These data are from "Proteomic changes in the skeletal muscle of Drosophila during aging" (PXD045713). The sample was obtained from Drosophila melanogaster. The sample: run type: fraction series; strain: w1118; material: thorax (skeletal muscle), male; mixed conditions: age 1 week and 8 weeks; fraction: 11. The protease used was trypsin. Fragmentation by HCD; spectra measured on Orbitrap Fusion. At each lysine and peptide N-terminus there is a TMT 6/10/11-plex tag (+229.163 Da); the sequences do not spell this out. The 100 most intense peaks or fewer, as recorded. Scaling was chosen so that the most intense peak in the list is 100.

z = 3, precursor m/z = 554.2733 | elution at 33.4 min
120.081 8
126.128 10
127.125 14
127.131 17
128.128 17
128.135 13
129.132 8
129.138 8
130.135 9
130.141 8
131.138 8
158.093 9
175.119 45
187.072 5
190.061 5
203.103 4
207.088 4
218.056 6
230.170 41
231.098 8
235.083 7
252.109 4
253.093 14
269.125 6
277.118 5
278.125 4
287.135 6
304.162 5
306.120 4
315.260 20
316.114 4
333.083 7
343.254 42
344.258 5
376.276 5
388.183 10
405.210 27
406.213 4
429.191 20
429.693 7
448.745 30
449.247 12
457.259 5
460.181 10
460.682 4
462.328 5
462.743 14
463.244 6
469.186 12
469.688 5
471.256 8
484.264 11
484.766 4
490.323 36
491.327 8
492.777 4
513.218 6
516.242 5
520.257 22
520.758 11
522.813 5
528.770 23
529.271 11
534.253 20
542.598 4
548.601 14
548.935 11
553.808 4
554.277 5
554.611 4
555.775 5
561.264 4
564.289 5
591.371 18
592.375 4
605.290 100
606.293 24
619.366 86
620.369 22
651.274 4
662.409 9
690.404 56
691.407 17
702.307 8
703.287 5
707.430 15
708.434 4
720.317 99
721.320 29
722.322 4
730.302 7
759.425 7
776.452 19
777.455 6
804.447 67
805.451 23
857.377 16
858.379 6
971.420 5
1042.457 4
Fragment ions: 175.119 -> y1, 304.162 -> y2, 405.210 -> y3, 534.253 -> y4, 605.290 -> y5, 720.317 -> y6, 857.377 -> y7, 429.191 -> y7++, 971.420 -> y8, 1042.457 -> y9, 343.254 -> b1, 490.323 -> b2, 619.366 -> b3, 690.404 -> b4, 804.447 -> b5, 471.256 -> b6++, 528.770 -> b7++, 564.289 -> b8++, 158.093 -> y1-NH3, 287.135 -> y2-NH3, 388.183 -> y3-NH3, 516.242 -> y4-H2O, 702.307 -> y6-H2O, 703.287 -> y6-NH3, 513.218 -> y9-NH3++, 651.274 -> y11-NH3++, 462.743 -> b6-NH3++, 520.257 -> b7-NH3++, 315.260 -> a1, 462.328 -> a2, 591.371 -> a3, 662.409 -> a4, 776.452 -> a5, 548.601 -> prec-NH3+++, 554.277 -> prec+++, 187.072 -> internal DA, 203.103 -> internal ET-CO, 231.098 -> internal ET, 252.109 -> internal NH, 253.093 -> internal HD, 277.118 -> internal FE, 316.114 -> internal DAE, 120.081 -> F immonium, 230.170 -> tag ion, 126.128 -> reporter ion, 127.125 -> reporter ion, 127.131 -> reporter ion, 128.128 -> reporter ion, 128.135 -> reporter ion, 129.132 -> reporter ion, 129.138 -> reporter ion, 130.135 -> reporter ion, 130.141 -> reporter ion, 131.138 -> reporter ion, 344.258 -> b1 isotope, 406.213 -> y3 isotope, 429.693 -> y7++ isotope, 463.244 -> b6-NH3++ isotope, 491.327 -> b2 isotope, 520.758 -> b7-NH3++ isotope, 529.271 -> b7++ isotope, 548.935 -> prec-NH3+++ isotope, 554.611 -> prec+++ isotope, 592.375 -> a3 isotope, 606.293 -> y5 isotope, 620.369 -> b3 isotope, 691.407 -> b4 isotope, 721.320 -> y6 isotope, 722.322 -> y6 2nd isotope, 777.455 -> a5 isotope, 805.451 -> b5 isotope, 858.379 -> y7 isotope
Likeliest peptide: IFEANHDAETER
Estimated probability: 0.99
Modifications: only the fixed ones
Elemental formula: C68[13C]4H110N19[15N]O25
Calculated monoisotopic mass: 1659.8056 Da
From protein: Hemolectin (Hml, Q9U5D0)
Position in protein: 2360-2371
Taxon: Drosophila melanogaster
Order not fixed by the main ion series: none